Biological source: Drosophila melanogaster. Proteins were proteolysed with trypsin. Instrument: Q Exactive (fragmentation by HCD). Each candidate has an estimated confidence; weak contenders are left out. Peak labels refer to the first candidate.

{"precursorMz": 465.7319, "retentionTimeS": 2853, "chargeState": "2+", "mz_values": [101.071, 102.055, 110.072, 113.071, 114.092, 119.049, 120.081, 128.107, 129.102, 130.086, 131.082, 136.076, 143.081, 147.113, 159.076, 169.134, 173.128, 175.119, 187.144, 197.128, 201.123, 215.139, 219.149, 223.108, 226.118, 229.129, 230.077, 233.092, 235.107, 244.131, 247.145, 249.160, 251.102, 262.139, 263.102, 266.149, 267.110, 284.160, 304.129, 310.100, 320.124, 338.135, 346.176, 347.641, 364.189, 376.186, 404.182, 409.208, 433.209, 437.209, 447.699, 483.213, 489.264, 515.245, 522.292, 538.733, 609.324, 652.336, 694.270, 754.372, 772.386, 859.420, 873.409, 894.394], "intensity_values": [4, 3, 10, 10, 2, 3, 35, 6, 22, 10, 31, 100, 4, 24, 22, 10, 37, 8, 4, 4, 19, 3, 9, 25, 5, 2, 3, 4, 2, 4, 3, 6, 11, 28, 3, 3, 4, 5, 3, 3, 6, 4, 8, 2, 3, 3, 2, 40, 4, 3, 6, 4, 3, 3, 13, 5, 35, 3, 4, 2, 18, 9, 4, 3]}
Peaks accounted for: 147.113 -> y1; 262.139 -> y2; 409.208 -> y3; 522.292 -> y4; 609.324 -> y5; 772.386 -> y6; 859.420 -> y7; 159.076 -> b2; 129.102 -> y1-H2O; 130.086 -> y1-NH3; 244.131 -> y2-H2O; 754.372 -> y6-H2O; 304.129 -> b3-H2O; 131.082 -> a2; 173.128 -> int. SI-CO; 201.123 -> int. SI; 223.108 -> int. SY-CO; 233.092 -> int. SY-H2O; 235.107 -> int. FD-CO; 251.102 -> int. SY; 263.102 -> int. FD; 320.124 -> int. SYS-H2O; 338.135 -> int. SYS; 346.176 -> int. YSI-H2O; 364.189 -> int. YSI; 376.186 -> int. IFD; 120.081 -> imm F; 136.076 -> imm Y
Putative peptide: ASYSIFDK
Confidence in the match: 0.99
Molecular formula: C43H63N9O14; Theoretical neutral mass: 929.4494 Da; Measured neutral mass: 929.449 Da; Order not shown by the fragments: none